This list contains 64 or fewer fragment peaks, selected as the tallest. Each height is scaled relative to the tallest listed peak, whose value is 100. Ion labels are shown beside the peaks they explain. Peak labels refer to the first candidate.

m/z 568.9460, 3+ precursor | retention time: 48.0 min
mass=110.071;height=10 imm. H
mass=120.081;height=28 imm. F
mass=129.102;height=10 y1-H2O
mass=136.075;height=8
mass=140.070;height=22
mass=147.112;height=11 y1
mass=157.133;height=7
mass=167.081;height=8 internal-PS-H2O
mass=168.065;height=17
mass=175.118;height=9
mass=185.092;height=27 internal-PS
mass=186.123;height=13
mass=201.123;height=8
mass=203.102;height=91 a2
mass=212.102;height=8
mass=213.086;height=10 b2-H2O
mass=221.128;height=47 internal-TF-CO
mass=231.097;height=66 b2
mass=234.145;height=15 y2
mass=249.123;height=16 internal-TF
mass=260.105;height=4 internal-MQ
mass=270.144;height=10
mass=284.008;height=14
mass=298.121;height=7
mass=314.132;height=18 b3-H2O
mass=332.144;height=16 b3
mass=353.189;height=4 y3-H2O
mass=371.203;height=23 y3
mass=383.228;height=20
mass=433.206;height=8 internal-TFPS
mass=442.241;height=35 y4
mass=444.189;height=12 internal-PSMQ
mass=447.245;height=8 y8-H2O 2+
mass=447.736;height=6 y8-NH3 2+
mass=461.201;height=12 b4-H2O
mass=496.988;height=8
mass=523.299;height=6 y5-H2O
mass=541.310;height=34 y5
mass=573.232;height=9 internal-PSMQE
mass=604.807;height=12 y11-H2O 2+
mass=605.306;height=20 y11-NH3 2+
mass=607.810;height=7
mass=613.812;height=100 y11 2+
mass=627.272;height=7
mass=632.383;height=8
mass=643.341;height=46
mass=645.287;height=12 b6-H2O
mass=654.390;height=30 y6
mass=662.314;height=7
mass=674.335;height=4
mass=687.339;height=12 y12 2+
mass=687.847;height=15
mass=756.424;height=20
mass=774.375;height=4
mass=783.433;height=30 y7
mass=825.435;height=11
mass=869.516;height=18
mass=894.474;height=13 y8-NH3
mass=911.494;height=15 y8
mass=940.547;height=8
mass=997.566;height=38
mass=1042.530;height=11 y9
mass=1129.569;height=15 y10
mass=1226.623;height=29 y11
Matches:
* TETFPSMQELVAHSK: secure, 99%
Modified residues: none | Molecular formula: C74H117N19O25S | Monoisotopic mass: 1703.8189 Da | Precursor error: -1.6 ppm | Bonds covered: 13 of 14 | From protein: Zinc finger protein 414 (ZNF414, Q96IQ9)

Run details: Material from Homo sapiens was analysed. These are HCD spectra.